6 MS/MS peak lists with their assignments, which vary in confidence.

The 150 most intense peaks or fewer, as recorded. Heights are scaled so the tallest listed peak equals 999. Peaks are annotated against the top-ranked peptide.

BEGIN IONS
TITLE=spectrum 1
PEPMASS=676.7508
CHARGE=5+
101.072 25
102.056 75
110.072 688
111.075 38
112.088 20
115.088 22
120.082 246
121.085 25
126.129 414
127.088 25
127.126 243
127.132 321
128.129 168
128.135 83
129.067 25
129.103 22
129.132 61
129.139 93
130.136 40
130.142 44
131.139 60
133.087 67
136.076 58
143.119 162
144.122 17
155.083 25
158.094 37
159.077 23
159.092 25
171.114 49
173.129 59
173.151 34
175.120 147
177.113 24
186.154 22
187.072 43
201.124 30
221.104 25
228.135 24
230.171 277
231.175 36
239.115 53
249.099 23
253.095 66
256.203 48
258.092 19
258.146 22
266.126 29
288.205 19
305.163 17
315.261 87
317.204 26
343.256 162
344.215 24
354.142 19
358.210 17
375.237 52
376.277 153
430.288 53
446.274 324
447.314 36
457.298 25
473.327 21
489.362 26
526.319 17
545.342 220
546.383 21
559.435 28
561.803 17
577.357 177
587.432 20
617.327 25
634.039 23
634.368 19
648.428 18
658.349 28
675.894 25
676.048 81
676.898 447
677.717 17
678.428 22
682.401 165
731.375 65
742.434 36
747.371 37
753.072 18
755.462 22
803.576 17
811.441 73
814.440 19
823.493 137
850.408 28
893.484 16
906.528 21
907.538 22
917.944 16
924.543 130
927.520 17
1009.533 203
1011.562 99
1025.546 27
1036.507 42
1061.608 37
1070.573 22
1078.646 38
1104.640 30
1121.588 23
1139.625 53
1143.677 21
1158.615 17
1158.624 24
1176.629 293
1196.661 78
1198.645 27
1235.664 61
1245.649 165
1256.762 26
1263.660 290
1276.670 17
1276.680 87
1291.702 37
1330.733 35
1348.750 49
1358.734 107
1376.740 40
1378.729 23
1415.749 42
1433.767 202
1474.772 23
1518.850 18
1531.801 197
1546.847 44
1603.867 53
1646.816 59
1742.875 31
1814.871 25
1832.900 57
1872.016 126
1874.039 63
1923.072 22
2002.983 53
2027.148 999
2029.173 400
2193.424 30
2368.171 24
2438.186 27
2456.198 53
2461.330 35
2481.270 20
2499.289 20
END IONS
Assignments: 175.120 (y1 +R), 288.205 (y2 +L), 375.237 (y3 +S), 446.274 (y4 +A), 545.342 (y5 +V), 682.401 (y6 +H), 228.135 (y6+++), 811.441 (y7 +E), 1011.562 (y9 +SI), 1139.625 (y10 +Q), 1276.680 (y11 +H), 1474.772 (y13 +PT), 1531.801 (y14 +G), 1646.816 (y15 +D), 1832.900 (y17 +GE), 2002.983 (y19 +GL), 317.204 (b1 +(tmt)-S), 430.288 (b2 +L), 577.357 (b3 +F), 823.493 (b5 +VF), 924.543 (b6 +T), 1061.608 (b7 +H), 1176.629 (b8 +D), 1263.660 (b9 +S), 1376.740 (b10 +I), 1433.767 (b11 +G), 1546.847 (b12 +L), 1603.867 (b13 +G), 747.371 (b19+++), 2368.171 (b20 +Q), 158.094 (y1-NH3), 358.210 (y3-NH3), 561.803 (y10-NH3++), 1814.871 (y17-H2O), 906.528 (b6-H2O), 1158.624 (b8-H2O), 1245.649 (b9-H2O), 1358.734 (b10-H2O), 1415.749 (b11-H2O), 2438.186 (b21-NH3), 1235.664 (a9), 1348.750 (a10), 1518.850 (a12), 127.088 (int. GP-CO), 143.119 (int. IG-CO), 155.083 (int. GP), 159.077 (int. AS), 171.114 (int. IG), 173.129 (int. SI-CO), 187.072 (int. GE), 201.124 (int. SI), 221.104 (int. TH-H2O), 239.115 (int. TH), 253.095 (int. HD), 258.146 (int. SIG), 266.126 (int. HQ), 354.142 (int. THD), 101.072 (immonium Q), 102.056 (immonium E), 110.072 (immonium H), 112.088 (immonium R-NH3), 120.082 (immonium F), 230.171 (cleaved tag), 126.129 (tag reporter), 127.126 (tag reporter), 127.132 (tag reporter), 128.129 (tag reporter), 128.135 (tag reporter), 129.132 (tag reporter), 129.139 (tag reporter), 130.136 (tag reporter), 130.142 (tag reporter), 131.139 (tag reporter), 111.075 (immonium H isotope), 121.085 (immonium F isotope), 144.122 (int. IG-CO isotope), 231.175 (cleaved tag isotope), 907.538 (b6-H2O isotope)
Peptide call: (tmt)-SLFVFTHDSIGLGEDGPTHQSIEHVASLR with an M+1 precursor, 99%
Protein: Transketolase (tktA, Q0K6Z9) | Neutral mass: 3378.718 Da (M+1 peak) | Order taken from the database: V4-F5, P17-T18, S21-I22

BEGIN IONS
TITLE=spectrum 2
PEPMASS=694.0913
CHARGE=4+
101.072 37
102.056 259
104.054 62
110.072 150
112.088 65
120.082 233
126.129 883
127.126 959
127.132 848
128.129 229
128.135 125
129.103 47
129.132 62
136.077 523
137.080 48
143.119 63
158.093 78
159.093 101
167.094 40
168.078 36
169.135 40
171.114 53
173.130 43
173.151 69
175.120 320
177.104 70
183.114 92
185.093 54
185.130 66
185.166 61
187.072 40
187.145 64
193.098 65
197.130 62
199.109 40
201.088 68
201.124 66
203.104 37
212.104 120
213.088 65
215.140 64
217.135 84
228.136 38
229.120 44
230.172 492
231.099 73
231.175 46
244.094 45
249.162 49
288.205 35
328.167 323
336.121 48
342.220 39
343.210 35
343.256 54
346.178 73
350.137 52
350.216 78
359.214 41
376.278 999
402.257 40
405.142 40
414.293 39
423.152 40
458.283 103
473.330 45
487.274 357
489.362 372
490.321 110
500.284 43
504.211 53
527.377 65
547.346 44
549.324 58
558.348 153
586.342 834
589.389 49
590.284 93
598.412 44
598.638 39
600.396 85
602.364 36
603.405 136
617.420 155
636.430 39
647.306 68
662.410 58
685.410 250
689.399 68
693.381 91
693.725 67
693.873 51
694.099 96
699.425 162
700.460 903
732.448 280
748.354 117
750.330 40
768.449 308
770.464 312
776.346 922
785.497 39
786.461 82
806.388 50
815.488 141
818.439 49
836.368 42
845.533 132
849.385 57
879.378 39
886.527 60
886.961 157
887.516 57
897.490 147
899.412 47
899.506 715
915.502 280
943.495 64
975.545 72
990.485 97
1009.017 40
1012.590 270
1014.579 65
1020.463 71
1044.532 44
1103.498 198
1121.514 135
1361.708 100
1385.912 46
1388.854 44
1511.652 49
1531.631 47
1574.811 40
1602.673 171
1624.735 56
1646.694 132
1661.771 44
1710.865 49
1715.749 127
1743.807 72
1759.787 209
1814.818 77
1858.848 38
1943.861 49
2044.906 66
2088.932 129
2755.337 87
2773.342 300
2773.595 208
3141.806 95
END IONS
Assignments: 175.120 (y1 +R), 288.205 (y2 +L), 1646.694 (y14), 1759.787 (y15 +I), 1858.848 (y16 +V), 2088.932 (y18 +TE), 359.214 (b1 +(tmt)-E), 487.274 (b3 +AG), 586.342 (b4 +V), 685.410 (b5 +V), 786.461 (b6 +T), 915.502 (b7 +E), 1014.579 (b8 +V), 158.093 (y1-NH3), 768.449 (b6-H2O), 897.490 (b7-H2O), 402.257 (a2), 558.348 (a4), 694.099 (precursor++++), 2773.342 (precursor), 101.072 (immonium Q), 102.056 (immonium E), 112.088 (immonium R-NH3), 230.172 (cleaved tag), 126.129 (tag reporter), 127.126 (tag reporter), 127.132 (tag reporter), 128.129 (tag reporter), 128.135 (tag reporter), 129.132 (tag reporter), 231.175 (cleaved tag isotope)
Peptide call: (tmt)-EAGVVTEVIAVSC(cam)GVTQC(cam)QETLR, carrying a potassium ion in place of a proton (+37.956 Da) at an undetermined site, 40%
Neutral mass: 2772.336 Da

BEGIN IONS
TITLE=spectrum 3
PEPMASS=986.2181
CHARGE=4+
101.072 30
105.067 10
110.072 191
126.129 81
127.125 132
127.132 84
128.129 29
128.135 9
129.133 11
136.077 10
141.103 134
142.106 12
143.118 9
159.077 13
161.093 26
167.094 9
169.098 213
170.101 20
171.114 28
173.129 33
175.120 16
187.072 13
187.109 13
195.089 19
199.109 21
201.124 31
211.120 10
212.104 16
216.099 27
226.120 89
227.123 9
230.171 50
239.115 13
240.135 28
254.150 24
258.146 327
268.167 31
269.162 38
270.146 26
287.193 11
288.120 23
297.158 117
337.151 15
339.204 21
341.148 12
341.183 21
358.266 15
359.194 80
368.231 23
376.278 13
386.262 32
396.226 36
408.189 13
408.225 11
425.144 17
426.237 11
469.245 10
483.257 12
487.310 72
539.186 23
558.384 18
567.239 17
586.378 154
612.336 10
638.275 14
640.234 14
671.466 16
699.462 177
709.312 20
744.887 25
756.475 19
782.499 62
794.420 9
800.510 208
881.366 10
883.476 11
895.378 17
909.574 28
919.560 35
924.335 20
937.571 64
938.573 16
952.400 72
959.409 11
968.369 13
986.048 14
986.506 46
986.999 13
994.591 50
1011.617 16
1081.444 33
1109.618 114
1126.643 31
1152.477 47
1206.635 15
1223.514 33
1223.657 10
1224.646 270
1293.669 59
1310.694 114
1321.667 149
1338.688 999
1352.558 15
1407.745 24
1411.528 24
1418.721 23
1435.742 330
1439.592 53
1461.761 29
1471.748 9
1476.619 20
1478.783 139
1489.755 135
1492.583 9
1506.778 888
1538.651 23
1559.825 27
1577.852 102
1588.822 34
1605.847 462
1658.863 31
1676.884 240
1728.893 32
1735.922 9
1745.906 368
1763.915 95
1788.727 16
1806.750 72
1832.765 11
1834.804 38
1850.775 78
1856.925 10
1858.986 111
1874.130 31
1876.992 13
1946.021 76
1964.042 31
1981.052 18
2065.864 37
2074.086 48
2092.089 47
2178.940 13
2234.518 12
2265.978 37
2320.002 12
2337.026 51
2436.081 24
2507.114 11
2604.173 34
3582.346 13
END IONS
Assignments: 161.093 (y2 +AA), 258.146 (y3 +P), 359.194 (y4 +T), 968.369 (y11), 1850.775 (y21), 2065.864 (y23 +SQ), 2178.940 (y24 +I), 2265.978 (y25 +S), 2337.026 (y26 +A), 2436.081 (y27 +V), 2507.114 (y28 +A), 2604.173 (y29 +P), 287.193 (b1 +(tmt)-G), 386.262 (b2 +V), 487.310 (b3 +T), 586.378 (b4 +V), 699.462 (b5 +I), 800.510 (b6 +T), 937.571 (b7 +H), 994.591 (b8 +G), 1109.618 (b9 +D), 1224.646 (b10 +D), 1338.688 (b11 +N), 1435.742 (b12 +P), 1506.778 (b13 +A), 1605.847 (b14 +V), 1676.884 (b15 +A), 1763.915 (b16 +S), 1876.992 (b17 +I), 1964.042 (b18 +S), 2092.089 (b19 +Q), 240.135 (y3-H2O), 341.183 (y4-H2O), 1832.765 (y21-H2O), 2320.002 (y26-NH3), 782.499 (b6-H2O), 919.560 (b7-H2O), 1206.635 (b10-H2O), 1321.667 (b11-NH3), 1418.721 (b12-NH3), 1489.755 (b13-NH3), 744.887 (b13-H2O++), 1588.822 (b14-NH3), 794.420 (b14-H2O++), 1658.863 (b15-H2O), 1745.906 (b16-H2O), 1858.986 (b17-H2O), 1946.021 (b18-H2O), 2074.086 (b19-H2O), 358.266 (a2), 558.384 (a4), 671.466 (a5), 909.574 (a7), 1310.694 (a11), 1407.745 (a12), 1478.783 (a13), 1577.852 (a14), 1735.922 (a16), 141.103 (int. PA-CO), 143.118 (int. AV-CO), 159.077 (int. AS), 167.094 (int. HG-CO), 169.098 (int. PA), 171.114 (int. AV), 173.129 (int. VT-CO), 187.072 (int. EG), 187.109 (int. VS), 195.089 (int. HG), 199.109 (int. TP), 201.124 (int. VT), 211.120 (int. TH-CO), 212.104 (int. NP), 216.099 (int. SQ), 226.120 (int. QP), 239.115 (int. TH), 268.167 (int. PAV), 270.146 (int. TPA), 288.120 (int. SEA), 297.158 (int. QPA), 339.204 (int. PAVA), 396.226 (int. PAGAV), 425.144 (int. HGDD), 426.237 (int. ISQP), 483.257 (int. PAGAVS), 101.072 (immonium Q), 110.072 (immonium H), 230.171 (cleaved tag), 126.129 (tag reporter), 127.125 (tag reporter), 127.132 (tag reporter), 128.129 (tag reporter), 128.135 (tag reporter), 129.133 (tag reporter), 142.106 (int. PA-CO isotope), 170.101 (int. PA isotope), 227.123 (int. QP isotope), 938.573 (b7 isotope)
Peptide call: (tmt)-GVTVITHGDDNPAVASISQPAGAVSEAAEGGEAAGETPAA, carrying a calcium ion in place of two protons (+37.947 Da) at an undetermined site, 90%
Protein: Large ribosomal subunit protein bL25 (rplY, Q0KEP9) | Neutral mass: 3940.843 Da

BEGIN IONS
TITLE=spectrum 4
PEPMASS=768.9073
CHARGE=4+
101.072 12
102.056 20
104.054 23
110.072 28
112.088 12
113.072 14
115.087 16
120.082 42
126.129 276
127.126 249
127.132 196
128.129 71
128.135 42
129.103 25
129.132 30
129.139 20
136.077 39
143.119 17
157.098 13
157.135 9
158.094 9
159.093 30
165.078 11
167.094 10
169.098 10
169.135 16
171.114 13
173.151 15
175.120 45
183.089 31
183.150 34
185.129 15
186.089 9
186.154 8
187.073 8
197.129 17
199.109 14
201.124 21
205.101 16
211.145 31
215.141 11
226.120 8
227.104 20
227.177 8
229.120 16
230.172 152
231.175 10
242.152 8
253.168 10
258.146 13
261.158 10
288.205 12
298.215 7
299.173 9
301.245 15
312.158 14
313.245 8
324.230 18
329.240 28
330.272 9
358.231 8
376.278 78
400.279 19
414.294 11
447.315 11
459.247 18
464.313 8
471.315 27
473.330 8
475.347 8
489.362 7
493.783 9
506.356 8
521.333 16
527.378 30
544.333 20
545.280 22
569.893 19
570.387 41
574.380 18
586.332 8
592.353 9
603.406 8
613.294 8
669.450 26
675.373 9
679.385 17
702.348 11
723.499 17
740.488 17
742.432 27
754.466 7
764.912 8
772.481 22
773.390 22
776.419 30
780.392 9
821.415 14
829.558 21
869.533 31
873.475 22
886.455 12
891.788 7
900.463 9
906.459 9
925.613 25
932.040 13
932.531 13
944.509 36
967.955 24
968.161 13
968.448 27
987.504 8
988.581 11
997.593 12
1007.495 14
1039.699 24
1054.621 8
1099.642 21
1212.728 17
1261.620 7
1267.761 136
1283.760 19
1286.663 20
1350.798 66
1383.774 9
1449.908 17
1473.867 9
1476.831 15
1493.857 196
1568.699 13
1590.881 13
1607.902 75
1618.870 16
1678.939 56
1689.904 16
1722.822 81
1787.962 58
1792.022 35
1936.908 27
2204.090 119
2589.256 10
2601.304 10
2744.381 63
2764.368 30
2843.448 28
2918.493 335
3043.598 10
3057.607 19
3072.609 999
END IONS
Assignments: 376.278 (y1 +K(tmt)), 886.455 (y6), 1286.663 (y10), 1722.822 (y14), 967.955 (y16++ +PD), 2204.090 (y18 +LR), 891.788 (y23+++), 2744.381 (y24 +A), 329.240 (b1 +(tmt)-V), 400.279 (b2 +A), 471.315 (b3 +A), 570.387 (b4 +V), 669.450 (b5 +V), 740.488 (b6 +A), 869.533 (b7 +E), 1350.798 (b11), 1476.831 (b13-H2O), 301.245 (a1), 3072.609 (precursor), 101.072 (immonium Q), 102.056 (immonium E), 104.054 (immonium M), 112.088 (immonium R-NH3), 136.077 (immonium Y), 230.172 (cleaved tag), 126.129 (tag reporter), 127.126 (tag reporter), 127.132 (tag reporter), 128.129 (tag reporter), 128.135 (tag reporter), 129.132 (tag reporter), 129.139 (tag reporter), 231.175 (cleaved tag isotope), 968.448 (y16++ isotope)
Peptide call: (tmt)-VAAVVAELRPDGSYEVIGMGQSESK(tmt) plus a sodium ion in place of a proton (+21.982 Da), site not determined, 90%
Protein: Cell division protein FtsA (ftsA, Q0K6M8) | Neutral mass: 3071.600 Da

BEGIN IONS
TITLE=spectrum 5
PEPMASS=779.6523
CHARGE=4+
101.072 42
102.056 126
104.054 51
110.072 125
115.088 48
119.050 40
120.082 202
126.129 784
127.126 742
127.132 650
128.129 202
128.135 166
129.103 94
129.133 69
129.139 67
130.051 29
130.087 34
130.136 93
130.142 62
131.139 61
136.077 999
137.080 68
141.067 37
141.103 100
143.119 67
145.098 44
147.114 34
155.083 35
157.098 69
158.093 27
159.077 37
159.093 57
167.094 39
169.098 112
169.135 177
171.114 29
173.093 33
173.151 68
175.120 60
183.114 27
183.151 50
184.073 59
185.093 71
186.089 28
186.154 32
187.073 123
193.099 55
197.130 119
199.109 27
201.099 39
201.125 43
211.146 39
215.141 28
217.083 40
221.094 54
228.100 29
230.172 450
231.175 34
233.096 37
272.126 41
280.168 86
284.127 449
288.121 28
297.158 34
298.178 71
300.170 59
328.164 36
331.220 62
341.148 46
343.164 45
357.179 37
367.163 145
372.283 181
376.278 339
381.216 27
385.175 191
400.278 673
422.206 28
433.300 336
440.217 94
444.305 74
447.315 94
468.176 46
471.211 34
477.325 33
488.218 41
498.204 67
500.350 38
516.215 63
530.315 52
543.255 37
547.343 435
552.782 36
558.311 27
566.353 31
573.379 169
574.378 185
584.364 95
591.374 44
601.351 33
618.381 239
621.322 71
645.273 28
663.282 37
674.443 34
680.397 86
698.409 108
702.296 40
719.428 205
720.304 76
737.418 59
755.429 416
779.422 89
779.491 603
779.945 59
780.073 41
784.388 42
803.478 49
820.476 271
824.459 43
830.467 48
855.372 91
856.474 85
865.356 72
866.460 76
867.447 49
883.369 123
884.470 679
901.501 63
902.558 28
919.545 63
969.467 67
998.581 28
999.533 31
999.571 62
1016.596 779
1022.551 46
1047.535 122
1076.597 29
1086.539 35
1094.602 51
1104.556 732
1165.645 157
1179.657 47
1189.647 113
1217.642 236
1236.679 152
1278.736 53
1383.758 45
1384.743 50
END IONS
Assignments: 376.278 (y1 +K(tmt)), 433.300 (y2 +G), 547.343 (y3 +N), 618.381 (y4 +A), 719.428 (y5 +T), 820.476 (y6 +T), 919.545 (y7 +V), 1016.596 (y8 +P), 1179.657 (y9 +Y), 1236.679 (y10 +G), 1383.758 (y11 +F), 400.278 (b2 +(tmt)-GI), 584.364 (b4 +PS), 698.409 (b5 +N), 755.429 (b6 +G), 884.470 (b7 +E), 1047.535 (b8 +Y), 1104.556 (b9 +G), 1217.642 (b10 +I), 530.315 (y3-NH3), 601.351 (y4-NH3), 998.581 (y8-H2O), 999.571 (y8-NH3), 566.353 (b4-H2O), 680.397 (b5-H2O), 737.418 (b6-H2O), 866.460 (b7-H2O), 867.447 (b7-NH3), 1086.539 (b9-H2O), 372.283 (a2), 856.474 (a7), 1189.647 (a10), 141.103 (int. PA-CO), 143.119 (int. GI-CO), 145.098 (int. TA-CO), 155.083 (int. TA-H2O), 157.098 (int. PS-CO), 158.093 (int. AN-CO), 159.077 (int. GE-CO), 169.098 (int. PA), 169.135 (int. PV-CO), 171.114 (int. GI), 173.093 (int. TA), 183.114 (int. VT-H2O), 183.151 (int. IP-CO), 185.093 (int. PS), 186.089 (int. AN), 187.073 (int. GE), 193.099 (int. YG-CO), 197.130 (int. PV), 201.125 (int. VT), 211.146 (int. IP), 217.083 (int. DT), 221.094 (int. YG), 233.096 (int. TM), 280.168 (int. IPS-H2O), 284.127 (int. PAD), 288.121 (int. ADT), 298.178 (int. IPS), 385.175 (int. PADT), 516.215 (int. PADTM), 663.282 (int. PADTMF), 102.056 (immonium E), 104.054 (immonium M), 120.082 (immonium F), 136.077 (immonium Y), 230.172 (cleaved tag), 126.129 (tag reporter), 127.126 (tag reporter), 127.132 (tag reporter), 128.129 (tag reporter), 128.135 (tag reporter), 129.133 (tag reporter), 129.139 (tag reporter), 130.136 (tag reporter), 130.142 (tag reporter), 131.139 (tag reporter), 137.080 (immonium Y isotope), 231.175 (cleaved tag isotope)
Peptide call: (tmt)-GIPSNGEYGIPADTMFGYPVTTANGK(tmt), 99%
Protein: Malate dehydrogenase (mdh, Q0K8F5) | Neutral mass: 3114.580 Da | Cleavage: one end was not made by the enzyme | Order taken from the database: G1-I2, P3-S4, P11-M15

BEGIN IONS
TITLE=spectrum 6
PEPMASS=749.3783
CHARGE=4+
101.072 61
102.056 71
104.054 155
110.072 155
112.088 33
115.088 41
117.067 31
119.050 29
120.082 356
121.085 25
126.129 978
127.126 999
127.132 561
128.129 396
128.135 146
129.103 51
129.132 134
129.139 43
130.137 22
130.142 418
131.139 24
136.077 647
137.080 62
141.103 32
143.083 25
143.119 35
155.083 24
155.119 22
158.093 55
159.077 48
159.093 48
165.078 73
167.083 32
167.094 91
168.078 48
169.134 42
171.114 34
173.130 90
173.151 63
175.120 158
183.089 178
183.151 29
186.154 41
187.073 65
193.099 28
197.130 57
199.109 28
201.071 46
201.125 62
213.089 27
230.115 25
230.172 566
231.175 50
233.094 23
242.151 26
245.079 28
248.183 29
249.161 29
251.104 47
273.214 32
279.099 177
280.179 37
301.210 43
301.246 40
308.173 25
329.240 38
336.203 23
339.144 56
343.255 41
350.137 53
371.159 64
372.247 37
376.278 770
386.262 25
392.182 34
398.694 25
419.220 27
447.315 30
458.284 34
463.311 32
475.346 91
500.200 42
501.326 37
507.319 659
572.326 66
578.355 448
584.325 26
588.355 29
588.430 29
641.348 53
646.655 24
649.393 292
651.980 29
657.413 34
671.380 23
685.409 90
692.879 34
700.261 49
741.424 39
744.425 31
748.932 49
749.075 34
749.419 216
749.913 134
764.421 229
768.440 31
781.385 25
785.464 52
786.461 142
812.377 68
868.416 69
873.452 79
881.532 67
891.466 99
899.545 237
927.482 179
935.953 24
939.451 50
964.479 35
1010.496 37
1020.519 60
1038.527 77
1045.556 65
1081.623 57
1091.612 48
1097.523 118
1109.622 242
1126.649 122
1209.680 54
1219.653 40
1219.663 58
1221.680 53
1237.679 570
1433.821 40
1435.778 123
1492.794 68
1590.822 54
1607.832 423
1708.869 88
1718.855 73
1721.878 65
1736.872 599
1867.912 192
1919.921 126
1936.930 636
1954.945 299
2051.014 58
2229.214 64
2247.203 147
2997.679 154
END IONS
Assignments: 376.278 (y1 +K(tmt)), 507.319 (y2 +M), 578.355 (y3 +A), 649.393 (y4 +A), 764.421 (y5 +D), 927.482 (y6 +Y), 329.240 (b1 +(tmt)-V), 458.284 (b2 +E), 572.326 (b4 +GG), 685.409 (b5 +I), 786.461 (b6 +T), 899.545 (b7 +L), 1221.680 (b9 +H(cam)Q), 1435.778 (b11 +P(ox)T), 1492.794 (b12 +G), 1607.832 (b13 +D), 1736.872 (b14 +E), 1867.912 (b15 +M), 1954.945 (b16 +S), 881.532 (b7-H2O), 1718.855 (b14-H2O), 1936.930 (b16-H2O), 2051.014 (b17-NH3), 301.246 (a1), 657.413 (a5), 1708.869 (a14), 115.088 (int. AA-CO), 143.083 (int. AA), 143.119 (int. GI-CO), 159.077 (int. TG), 171.114 (int. GI), 173.130 (int. SI-CO), 187.073 (int. EG), 201.125 (int. SI), 245.079 (int. DE), 251.104 (int. YD-CO), 279.099 (int. YD), 280.179 (int. LH(cam)-CO), 308.173 (int. LH(cam)), 350.137 (int. YDA), 392.182 (int. IYD), 101.072 (immonium Q), 102.056 (immonium E), 104.054 (immonium M), 110.072 (immonium H), 136.077 (immonium Y), 230.172 (cleaved tag), 126.129 (tag reporter), 127.126 (tag reporter), 127.132 (tag reporter), 128.129 (tag reporter), 128.135 (tag reporter), 129.132 (tag reporter), 129.139 (tag reporter), 130.137 (tag reporter), 130.142 (tag reporter), 131.139 (tag reporter), 137.080 (immonium Y isotope), 231.175 (cleaved tag isotope)
Peptide call: (tmt)-VEGGITLH(cam)QP(ox)TGDEMSIYDAAMK(tmt), 75%
Neutral mass: 2993.484 Da

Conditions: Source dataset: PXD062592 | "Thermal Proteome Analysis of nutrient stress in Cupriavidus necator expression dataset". The material is from Cupriavidus necator H16. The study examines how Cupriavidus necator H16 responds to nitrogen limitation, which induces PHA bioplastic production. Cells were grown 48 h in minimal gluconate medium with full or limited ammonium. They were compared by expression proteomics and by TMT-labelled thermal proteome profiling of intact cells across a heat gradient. Digestion: trypsin. The mass spectrometer used for acquisition was Q Exactive. Fragment peaks have been charge-reduced to 1+ wherever their charge could be determined.